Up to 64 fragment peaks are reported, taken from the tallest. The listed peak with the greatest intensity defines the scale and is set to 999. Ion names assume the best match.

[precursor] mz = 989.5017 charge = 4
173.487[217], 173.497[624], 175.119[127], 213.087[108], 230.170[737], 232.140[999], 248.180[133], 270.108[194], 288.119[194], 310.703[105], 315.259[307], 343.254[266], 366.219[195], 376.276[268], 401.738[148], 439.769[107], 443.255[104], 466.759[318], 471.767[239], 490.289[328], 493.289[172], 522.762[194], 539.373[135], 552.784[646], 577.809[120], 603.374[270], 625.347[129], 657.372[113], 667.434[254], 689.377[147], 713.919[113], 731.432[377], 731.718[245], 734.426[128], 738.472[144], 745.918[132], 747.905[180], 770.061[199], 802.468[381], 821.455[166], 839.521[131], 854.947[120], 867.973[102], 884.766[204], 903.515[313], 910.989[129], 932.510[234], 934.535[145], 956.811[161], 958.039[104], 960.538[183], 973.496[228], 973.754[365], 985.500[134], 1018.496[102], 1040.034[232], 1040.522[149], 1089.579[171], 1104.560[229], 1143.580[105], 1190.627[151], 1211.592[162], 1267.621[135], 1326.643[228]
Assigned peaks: 175.119 is y1, 230.170 is intact tag, 232.140 is y2, 270.108 is internal-TGE-H2O, 288.119 is internal-TGE, 315.259 is a1, 343.254 is b1, 466.759 is y6++, 490.289 is b2, 539.373 is b3-CH4SO, 552.784 is y8++, 603.374 is b3, 667.434 is b4-CH4SO, 731.432 is b4, 738.472 is b5-CH4SO, 802.468 is b5, 839.521 is b6-CH4SO, 884.766 is y19+++, 903.515 is b6, 910.989 is y12++, 932.510 is y6, 960.538 is b7, 973.496 is prec-CH4SO++++, 973.754 is prec-CH4SO++++ isotope, 1040.034 is y14++, 1089.579 is b8, 1104.560 is y8, 1190.627 is b9, 1211.592 is y17++, 1326.643 is y19++
Top hit: [+229.1629]-IM[+15.9949]LQATGETITEDDIEELMK[+229.1629]DGDK[+229.1629]NNDGR
Probability correct: 99%
Modifications: a TMT 6/10/11-plex tag on the N-terminus, oxidation on M2, a TMT 6/10/11-plex tag on K20 and a TMT 6/10/11-plex tag on K24; Precursor mass error: -0.8 ppm; Matched intensity: 61%; Cleavages seen: 17 of 28; Residues whose order the peaks leave open: T11-E12, D13-I15, L18-D21, G22-D23, K24-D27

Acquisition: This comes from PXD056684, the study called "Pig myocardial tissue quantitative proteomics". Sample source (organism): Sus scrofa domesticus. The peptides come from proteins digested with trypsin. Fragmentation was carried out by HCD, with Orbitrap Fusion as the instrument.